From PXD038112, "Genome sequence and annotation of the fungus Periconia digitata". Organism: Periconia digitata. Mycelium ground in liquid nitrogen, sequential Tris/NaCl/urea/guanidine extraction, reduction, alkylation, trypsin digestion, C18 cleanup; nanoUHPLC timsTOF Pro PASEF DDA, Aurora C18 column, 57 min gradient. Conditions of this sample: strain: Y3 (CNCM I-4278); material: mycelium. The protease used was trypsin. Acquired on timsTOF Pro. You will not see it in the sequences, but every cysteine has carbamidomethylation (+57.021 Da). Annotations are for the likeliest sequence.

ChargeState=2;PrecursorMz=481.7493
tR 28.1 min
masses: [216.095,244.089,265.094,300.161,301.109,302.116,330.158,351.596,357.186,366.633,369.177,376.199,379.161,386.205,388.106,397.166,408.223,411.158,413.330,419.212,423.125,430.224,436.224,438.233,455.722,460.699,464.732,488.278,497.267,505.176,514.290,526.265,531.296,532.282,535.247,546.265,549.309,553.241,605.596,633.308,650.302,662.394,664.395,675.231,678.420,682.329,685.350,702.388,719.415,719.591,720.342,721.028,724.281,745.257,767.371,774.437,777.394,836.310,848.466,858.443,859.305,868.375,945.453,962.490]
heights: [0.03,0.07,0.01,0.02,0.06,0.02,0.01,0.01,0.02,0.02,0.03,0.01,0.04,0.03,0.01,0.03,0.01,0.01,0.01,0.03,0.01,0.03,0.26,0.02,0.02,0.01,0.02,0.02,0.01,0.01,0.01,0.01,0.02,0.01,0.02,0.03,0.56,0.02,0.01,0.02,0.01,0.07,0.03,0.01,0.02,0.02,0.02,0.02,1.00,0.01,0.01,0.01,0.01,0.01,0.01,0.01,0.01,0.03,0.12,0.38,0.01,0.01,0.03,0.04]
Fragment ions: {"436.22": "y4", "549.31": "y5 +L", "662.39": "y6 +I", "719.42": "y7 +G", "848.47": "y8 +E", "244.09": "b2 +NE", "301.11": "b3 +G", "419.21": "y4-NH3", "532.28": "y5-NH3", "702.39": "y7-NH3", "397.17": "b4-NH3", "216.10": "a2", "962.49": "p"}
Candidate peptides:
1. NEGILGFGR, 99%
PTMs: none | Monoisotopic mass: 961.4981 Da | Precursor error: -14.6 ppm | Protein match: RCC1-like domain-containing protein (PDIGIT_LOCUS13527, A0A9W4UQA8)